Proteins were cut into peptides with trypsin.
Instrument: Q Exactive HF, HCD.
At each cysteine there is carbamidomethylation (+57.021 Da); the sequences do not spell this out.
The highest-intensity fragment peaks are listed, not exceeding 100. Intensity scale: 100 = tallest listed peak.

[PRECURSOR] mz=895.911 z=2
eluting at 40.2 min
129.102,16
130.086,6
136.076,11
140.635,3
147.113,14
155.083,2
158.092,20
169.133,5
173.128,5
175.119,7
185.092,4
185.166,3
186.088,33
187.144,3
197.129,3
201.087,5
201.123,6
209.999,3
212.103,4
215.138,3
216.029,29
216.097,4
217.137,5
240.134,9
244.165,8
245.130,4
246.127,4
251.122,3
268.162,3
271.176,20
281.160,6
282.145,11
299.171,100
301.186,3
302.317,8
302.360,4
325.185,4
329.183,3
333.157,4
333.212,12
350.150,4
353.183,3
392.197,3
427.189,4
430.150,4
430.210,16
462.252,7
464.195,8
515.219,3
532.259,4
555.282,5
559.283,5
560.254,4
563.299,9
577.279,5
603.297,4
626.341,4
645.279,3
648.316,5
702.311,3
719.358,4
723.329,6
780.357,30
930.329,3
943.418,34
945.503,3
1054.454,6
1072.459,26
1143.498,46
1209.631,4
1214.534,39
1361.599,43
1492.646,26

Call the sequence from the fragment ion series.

A precursor at m/z 895.911 with charge 2+ means a neutral mass of 1789.807 Da.

y ladder (C-terminus first), start = water + proton (19.018):
y1 147.113: +128.095 = K
y ion 333.212: +186.099 = a gap that fits W, or S + V (order open)
y ion 462.252: +129.040 = E
y ion 563.299: +101.047 = T
y ion 723.329: +160.030 = C(+57.02)
y ion 780.357: +57.028 = G
y ion 943.418: +163.061 = Y
y ion 1072.459: +129.041 = E
y ion 1143.498: +71.039 = A
y ion 1214.534: +71.036 = A
y ion 1361.599: +147.065 = F
y ion 1492.646: +131.047 = M
From the last y ion to the intact peptide (MH+): 298.17 = a gap, not read here

With a proton (1.007) as the starting point, the b ladder from the N-terminus reads:
b2 186.088: +185.081 = a gap that fits A + N, or G + Q (order open)
b3 299.171: +113.083 = L/I
b4 430.210: +131.039 = M
b5 577.279: +147.069 = F
b6 648.316: +71.037 = A
b7 719.358: +71.042 = A

What the steps support is [185.081]LMFAAEYGCTE[186.099]K; they leave the rest open. L is written for L/I.

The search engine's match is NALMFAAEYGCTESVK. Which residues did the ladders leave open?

NA accounts for the 185.081 gap (calc. 185.080).
SV accounts for the 186.099 gap (calc. 186.100).
Its calculated mass is 1789.802 Da, and the precursor gives 1789.807.

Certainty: 99%
Matched peaks: [(129.102, "y1-18"), (130.086, "y1-17"), (136.076, "imm Y"), (147.113, "y1"), (158.092, "a2"), (186.088, "b2"), (201.087, "int AE"), (217.137, "int LM-28"), (245.130, "int LM"), (271.176, "a3"), (281.160, "b3-18"), (282.145, "b3-17"), (299.171, "b3"), (333.212, "y3"), (350.150, "int MFA"), (392.197, "int LMF"), (430.210, "b4"), (462.252, "y4"), (560.254, "b5-17"), (563.299, "y5"), (577.279, "b5"), (648.316, "b6"), (719.358, "b7"), (723.329, "y6"), (780.357, "y7"), (943.418, "y8"), (1054.454, "y9-18"), (1072.459, "y9"), (1143.498, "y10"), (1214.534, "y11"), (1361.599, "y12"), (1492.646, "y13")]